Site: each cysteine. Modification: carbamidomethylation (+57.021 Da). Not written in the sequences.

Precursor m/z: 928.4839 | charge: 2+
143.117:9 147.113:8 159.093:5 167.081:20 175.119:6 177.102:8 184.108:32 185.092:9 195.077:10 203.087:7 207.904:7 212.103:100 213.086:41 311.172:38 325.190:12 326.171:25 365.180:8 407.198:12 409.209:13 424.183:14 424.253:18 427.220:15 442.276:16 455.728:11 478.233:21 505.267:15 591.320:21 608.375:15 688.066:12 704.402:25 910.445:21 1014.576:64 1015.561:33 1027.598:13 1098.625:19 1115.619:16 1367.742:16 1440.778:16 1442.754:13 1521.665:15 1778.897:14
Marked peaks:
y1 147.113
a2 177.102
internal PNV 311.172
internal PDL 326.171
y3 407.198
internal PNPD 424.183
internal PNVL 424.253
internal PDLT 427.220
y4 478.233
y5 591.320
internal PNVLLA 608.375
y6 704.402
y9 1014.576
y10 1115.619
y13 1440.778
Proposed peptide: GFPNPDLTPNVLLAMEK
Confidence in the match: 99%
Alternative assignments: n/a
Formula: C84H134N20O25S
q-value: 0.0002
Organism: Madurella mycetomatis
Specificity: one end was not made by the enzyme
Order not fixed by the main ion series: G1-N4, P5-L7, P9-V11, M15-E16

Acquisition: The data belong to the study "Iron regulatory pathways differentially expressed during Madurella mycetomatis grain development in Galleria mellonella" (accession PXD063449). Organism of origin: Madurella mycetomatis. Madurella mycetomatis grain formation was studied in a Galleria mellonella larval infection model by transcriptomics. Sample details: strain: MM55; material: mycelia; treatment: iron limitation; time: 7 days; medium: iron-deplete yeast nitrogen base with glucose and glutamine, pH 6.5; extract: SDS lysate, FASP tryptic digest. The peptides come from proteins digested with trypsin. Spectra were acquired by HCD fragmentation; the instrument was Q Exactive.